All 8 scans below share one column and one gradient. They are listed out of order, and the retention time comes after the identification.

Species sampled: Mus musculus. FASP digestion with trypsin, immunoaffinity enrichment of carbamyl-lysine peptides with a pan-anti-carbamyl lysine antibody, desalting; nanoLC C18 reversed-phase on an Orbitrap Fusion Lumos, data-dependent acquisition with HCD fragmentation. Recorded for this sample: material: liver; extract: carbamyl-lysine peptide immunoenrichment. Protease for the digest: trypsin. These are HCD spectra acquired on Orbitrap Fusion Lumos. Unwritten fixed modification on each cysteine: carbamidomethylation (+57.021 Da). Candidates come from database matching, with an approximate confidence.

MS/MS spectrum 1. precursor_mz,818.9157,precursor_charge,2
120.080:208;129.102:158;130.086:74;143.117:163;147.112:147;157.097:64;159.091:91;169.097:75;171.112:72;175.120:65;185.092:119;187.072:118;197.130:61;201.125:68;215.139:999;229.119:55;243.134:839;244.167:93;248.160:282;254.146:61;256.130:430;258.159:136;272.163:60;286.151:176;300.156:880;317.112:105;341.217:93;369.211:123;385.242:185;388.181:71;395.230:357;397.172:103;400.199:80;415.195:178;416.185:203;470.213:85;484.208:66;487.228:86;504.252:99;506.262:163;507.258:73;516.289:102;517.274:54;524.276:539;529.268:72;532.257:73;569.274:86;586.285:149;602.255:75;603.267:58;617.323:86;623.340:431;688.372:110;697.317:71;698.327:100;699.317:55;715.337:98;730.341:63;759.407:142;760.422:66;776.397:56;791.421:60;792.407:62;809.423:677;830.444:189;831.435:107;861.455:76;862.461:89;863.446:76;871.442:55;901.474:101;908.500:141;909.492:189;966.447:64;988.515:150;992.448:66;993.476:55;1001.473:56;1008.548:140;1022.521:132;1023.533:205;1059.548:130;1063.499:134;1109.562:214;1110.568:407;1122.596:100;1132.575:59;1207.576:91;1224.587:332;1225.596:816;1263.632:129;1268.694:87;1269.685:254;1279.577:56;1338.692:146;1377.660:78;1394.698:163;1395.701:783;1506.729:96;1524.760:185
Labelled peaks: 147.112 y1, 248.160 y2, 395.230 y3, 524.276 y4, 623.340 y5, 809.423 y6, 908.500 y7, 1022.521 y8, 1109.562 y9, 1224.587 y10, 1394.698 y12, 243.134 b2, 300.156 b3, 129.102 y1-H2O, 130.086 y1-NH3, 506.262 y4-H2O, 791.421 y6-H2O, 1207.576 y10-NH3, 1377.660 y12-NH3, 1506.729 y13-NH3, 215.139 a2, 272.163 a3, 143.117 int(GL-CO), 171.112 int(GL), 187.072 int(EG), 201.125 int(LD-CO), 229.119 int(LD), 317.112 int(DSN), 400.199 int(NVW), 415.195 int(WVE), 487.228 int(SNVW), 120.080 Imm-F, 159.091 Imm-W
Likeliest peptide: IEGLDSNVWVEFTK - 99%
Eluted at 51.8 min

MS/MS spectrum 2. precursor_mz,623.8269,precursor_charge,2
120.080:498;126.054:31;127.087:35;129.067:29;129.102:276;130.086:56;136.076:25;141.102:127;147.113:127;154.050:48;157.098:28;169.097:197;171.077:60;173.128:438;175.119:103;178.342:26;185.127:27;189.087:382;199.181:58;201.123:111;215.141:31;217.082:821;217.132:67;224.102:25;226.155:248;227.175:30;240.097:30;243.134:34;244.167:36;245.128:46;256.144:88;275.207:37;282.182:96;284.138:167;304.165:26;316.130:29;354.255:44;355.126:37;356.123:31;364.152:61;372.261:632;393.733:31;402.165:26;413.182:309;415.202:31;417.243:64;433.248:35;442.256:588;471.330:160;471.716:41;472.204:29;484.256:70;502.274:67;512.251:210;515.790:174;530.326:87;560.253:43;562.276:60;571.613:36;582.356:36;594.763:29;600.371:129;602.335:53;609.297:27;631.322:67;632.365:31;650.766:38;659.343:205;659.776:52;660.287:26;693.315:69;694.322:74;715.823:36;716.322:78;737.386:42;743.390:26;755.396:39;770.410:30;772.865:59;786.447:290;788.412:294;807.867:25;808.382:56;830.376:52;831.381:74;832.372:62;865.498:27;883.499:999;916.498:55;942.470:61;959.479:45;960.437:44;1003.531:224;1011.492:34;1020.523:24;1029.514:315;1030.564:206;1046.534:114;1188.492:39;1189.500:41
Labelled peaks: 147.113 y1, 275.207 y2, 372.261 y3, 471.330 y4, 600.371 y5, 786.447 y6, 393.733 y6^2+, 883.499 y7, 442.256 y7^2+, 1030.564 y8, 515.790 y8^2+, 217.082 b2, 364.152 b3, 129.102 y1-H2O, 130.086 y1-NH3, 582.356 y5-H2O, 865.498 y7-H2O, 433.248 y7-H2O^2+, 189.087 a2, 217.132 int(FP-CO), 226.155 int(PK), 245.128 int(FP), 256.144 int(PW-CO), 284.138 int(PW), 316.130 int(WE), 413.182 int(PWE), 512.251 int(PWEV), 560.253 int(EFPW), 120.080 Imm-F
Likeliest peptide: SEFPWEVPKK - 99%
Eluted at 34.8 min

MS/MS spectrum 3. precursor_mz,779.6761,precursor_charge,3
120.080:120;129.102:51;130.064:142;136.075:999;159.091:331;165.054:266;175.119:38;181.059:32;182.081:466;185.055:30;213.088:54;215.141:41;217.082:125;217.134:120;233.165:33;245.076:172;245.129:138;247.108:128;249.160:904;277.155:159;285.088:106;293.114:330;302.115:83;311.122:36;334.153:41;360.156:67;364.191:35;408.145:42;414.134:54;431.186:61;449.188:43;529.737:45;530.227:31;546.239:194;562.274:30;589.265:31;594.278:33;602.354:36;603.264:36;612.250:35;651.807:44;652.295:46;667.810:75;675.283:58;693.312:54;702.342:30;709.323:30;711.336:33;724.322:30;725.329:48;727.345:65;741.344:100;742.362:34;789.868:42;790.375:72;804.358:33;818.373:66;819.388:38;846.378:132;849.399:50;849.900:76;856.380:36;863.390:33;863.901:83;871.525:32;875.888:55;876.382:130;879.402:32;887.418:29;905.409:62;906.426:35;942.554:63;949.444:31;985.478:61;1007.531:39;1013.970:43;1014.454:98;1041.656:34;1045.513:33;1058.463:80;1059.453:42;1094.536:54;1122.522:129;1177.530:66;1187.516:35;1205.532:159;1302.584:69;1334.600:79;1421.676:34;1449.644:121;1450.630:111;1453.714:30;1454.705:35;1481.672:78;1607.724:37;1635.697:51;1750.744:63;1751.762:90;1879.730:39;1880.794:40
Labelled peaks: 182.081 y1, 311.122 y2, 277.155 b2, 364.191 b3, 985.478 b9, 1122.522 b10, 1334.600 b12, 667.810 b12^2+, 1481.672 b13, 741.344 b13^2+, 789.868 b14^2+, 863.390 b15^2+, 1013.970 b17^2+, 293.114 y2-H2O, 408.145 y3-H2O, 724.322 b7-H2O, 249.160 a2, 213.088 int(PD), 217.082 int(DE-CO), 217.134 int(FP-CO), 245.076 int(DE), 245.129 int(FP), 302.115 int(WD), 334.153 int(FW), 360.156 int(PDF), 546.239 int(PFWD), 675.283 int(PFWDE), 120.080 Imm-F, 136.075 Imm-Y, 159.091 Imm-W, 790.375 b14^2+ isotope
Likeliest peptide: YISGSSFKDHPDFPFWDEY - 99%
Eluted at 50.9 min

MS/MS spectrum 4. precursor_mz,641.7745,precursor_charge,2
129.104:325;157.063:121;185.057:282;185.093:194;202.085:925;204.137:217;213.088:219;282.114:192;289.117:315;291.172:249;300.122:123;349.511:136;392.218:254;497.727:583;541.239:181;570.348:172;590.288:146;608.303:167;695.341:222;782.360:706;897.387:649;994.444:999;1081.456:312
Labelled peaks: 204.137 y2, 291.172 y3, 392.218 y4, 608.303 y6, 782.360 y8, 897.387 y9, 994.444 y10, 497.727 y10^2+, 541.239 y11^2+, 202.085 b2, 289.117 b3, 129.104 y1-H2O, 590.288 y6-H2O, 185.057 b2-NH3, 185.093 int(SP), 213.088 int(PD), 300.122 int(SPD)
Likeliest peptide: SNSPDSSTDTSGK - 99%
Eluted at 12.3 min

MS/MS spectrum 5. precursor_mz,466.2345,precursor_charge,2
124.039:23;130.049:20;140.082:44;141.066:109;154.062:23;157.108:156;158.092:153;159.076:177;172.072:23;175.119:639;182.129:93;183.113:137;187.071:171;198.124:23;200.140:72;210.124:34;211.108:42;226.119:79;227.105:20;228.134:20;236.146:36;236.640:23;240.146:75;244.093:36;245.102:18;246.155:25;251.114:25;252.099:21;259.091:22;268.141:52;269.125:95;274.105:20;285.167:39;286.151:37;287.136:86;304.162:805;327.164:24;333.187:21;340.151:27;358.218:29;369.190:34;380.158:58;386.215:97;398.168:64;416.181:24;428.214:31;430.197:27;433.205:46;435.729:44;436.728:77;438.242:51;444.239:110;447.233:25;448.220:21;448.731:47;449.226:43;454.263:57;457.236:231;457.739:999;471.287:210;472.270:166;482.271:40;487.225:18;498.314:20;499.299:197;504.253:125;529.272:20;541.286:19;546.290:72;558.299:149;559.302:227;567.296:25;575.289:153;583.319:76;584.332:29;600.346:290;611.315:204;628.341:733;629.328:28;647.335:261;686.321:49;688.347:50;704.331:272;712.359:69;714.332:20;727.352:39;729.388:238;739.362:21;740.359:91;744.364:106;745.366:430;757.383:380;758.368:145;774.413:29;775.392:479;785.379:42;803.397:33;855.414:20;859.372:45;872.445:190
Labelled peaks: 175.119 y1, 333.187 y3, 447.233 y4, 504.253 y5, 575.289 y6, 704.331 y7, 803.397 y8, 228.134 b2, 428.214 b4, 157.108 y1-H2O, 158.092 y1-NH3, 487.225 y5-NH3, 686.321 y7-H2O, 210.124 b2-H2O, 211.108 b2-NH3, 340.151 b3-NH3, 200.140 a2
Likeliest peptide: QVEAGNTGR - 99%
Eluted at 10.5 min

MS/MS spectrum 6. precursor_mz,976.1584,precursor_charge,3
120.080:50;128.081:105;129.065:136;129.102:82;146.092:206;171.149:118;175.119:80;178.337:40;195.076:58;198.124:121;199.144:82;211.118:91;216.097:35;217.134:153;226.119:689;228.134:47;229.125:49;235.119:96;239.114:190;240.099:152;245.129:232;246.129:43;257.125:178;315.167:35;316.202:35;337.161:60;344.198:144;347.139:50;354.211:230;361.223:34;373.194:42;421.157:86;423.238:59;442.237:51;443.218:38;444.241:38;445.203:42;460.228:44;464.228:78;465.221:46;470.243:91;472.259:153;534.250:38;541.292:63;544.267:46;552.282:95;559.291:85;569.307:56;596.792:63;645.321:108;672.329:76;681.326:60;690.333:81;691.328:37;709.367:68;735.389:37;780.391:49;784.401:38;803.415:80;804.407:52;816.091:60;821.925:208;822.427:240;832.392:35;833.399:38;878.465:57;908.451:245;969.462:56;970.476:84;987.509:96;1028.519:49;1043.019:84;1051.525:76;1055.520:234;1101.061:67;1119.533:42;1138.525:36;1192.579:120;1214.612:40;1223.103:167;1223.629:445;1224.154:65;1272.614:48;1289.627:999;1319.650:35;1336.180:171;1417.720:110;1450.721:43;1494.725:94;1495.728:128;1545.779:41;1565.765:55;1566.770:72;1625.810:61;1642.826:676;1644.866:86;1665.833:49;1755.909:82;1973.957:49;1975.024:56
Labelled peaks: 175.119 y1, 423.238 y3, 552.282 y4, 681.326 y5, 780.391 y6, 908.451 y8, 1055.520 y9, 1192.579 y10, 596.792 y10^2+, 1289.627 y11, 645.321 y11^2+, 1417.720 y12, 709.367 y12^2+, 1545.779 y13, 1642.826 y14, 821.925 y14^2+, 1755.909 y15, 878.465 y15^2+, 1973.957 y17, 987.509 y17^2+, 1051.525 y18^2+, 1101.061 y19^2+, 1223.103 y21^2+, 257.125 b2, 833.399 y7-H2O, 1272.614 y11-NH3, 1625.810 y14-NH3, 1043.019 y18-NH3^2+, 1214.612 y21-NH3^2+, 239.114 b2-H2O, 240.099 b2-NH3, 464.228 b4-H2O, 229.125 a2, 970.476 parent-NH3^3+, 129.065 int(GA), 198.124 int(QP-CO), 216.097 int(QS), 217.134 int(PF-CO), 226.119 int(QP), 228.134 int(VQ), 235.119 int(PH), 245.129 int(PF), 315.167 int(VQS), 344.198 int(PFV), 347.139 int(QSM), 470.243 int(PQPF), 472.259 int(QPFV), 559.291 int(PFVQS), 569.307 int(PQPFV), 690.333 int(PFVQSM), 120.080 Imm-F, 822.427 y14^2+ isotope
Likeliest peptide: QQPQPFVQSMLPQKPHFGAVEETFR - 99%
Eluted at 43.5 min

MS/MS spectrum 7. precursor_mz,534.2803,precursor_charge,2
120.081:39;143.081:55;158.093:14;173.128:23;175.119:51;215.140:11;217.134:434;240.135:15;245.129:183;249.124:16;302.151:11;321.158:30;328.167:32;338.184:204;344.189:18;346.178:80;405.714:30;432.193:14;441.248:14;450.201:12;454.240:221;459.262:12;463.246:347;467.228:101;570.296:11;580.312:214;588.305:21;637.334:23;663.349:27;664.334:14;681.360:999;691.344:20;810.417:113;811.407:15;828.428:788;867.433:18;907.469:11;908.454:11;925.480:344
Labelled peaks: 175.119 y1, 338.184 y2, 467.228 y3, 580.312 y4, 681.360 y5, 828.428 y6, 925.480 y7, 463.246 y7^2+, 143.081 b2, 240.135 b3, 158.093 y1-NH3, 321.158 y2-NH3, 450.201 y3-NH3, 663.349 y5-H2O, 664.334 y5-NH3, 810.417 y6-H2O, 811.407 y6-NH3, 405.714 y6-H2O^2+, 907.469 y7-H2O, 908.454 y7-NH3, 454.240 y7-H2O^2+, 215.140 int(TL), 217.134 int(PF-CO), 245.129 int(PF), 249.124 int(FT), 328.167 int(PFT-H2O), 346.178 int(PFT), 459.262 int(PFTL), 588.305 int(PFTLE), 120.081 Imm-F
Likeliest peptide: AAPFTLEYR - 99%
Eluted at 37.2 min

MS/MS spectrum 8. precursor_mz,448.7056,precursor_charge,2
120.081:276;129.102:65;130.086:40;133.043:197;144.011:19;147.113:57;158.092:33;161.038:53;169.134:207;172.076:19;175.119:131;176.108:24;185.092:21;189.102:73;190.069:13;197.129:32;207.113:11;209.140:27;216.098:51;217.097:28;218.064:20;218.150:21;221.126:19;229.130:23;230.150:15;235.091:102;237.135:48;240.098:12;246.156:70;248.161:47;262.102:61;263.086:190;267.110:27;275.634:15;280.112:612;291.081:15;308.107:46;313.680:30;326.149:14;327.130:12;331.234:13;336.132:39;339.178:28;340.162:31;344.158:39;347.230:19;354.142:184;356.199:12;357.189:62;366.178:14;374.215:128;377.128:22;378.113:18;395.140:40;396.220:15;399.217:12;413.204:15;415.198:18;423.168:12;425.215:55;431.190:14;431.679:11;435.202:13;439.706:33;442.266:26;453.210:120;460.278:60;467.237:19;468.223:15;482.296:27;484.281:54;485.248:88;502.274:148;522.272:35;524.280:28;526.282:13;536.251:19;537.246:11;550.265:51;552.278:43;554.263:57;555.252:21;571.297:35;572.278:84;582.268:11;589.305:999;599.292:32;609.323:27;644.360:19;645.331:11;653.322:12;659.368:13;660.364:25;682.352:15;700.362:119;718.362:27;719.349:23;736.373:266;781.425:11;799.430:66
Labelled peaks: 175.119 y1, 246.156 y2, 374.215 y3, 502.274 y4, 589.305 y5, 736.373 y6, 308.107 b2, 395.140 b3, 158.092 y1-NH3, 229.130 y2-NH3, 357.189 y3-NH3, 485.248 y4-NH3, 571.297 y5-H2O, 572.278 y5-NH3, 718.362 y6-H2O, 719.349 y6-NH3, 377.128 b3-H2O, 133.043 a1, 280.112 a2, 439.706 parent-H2O^2+, 216.098 int(SQ), 326.149 int(SQQ-H2O), 344.158 int(SQQ), 120.081 Imm-F
Likeliest peptide: CFSQQAR - 99%
Eluted at 15.0 min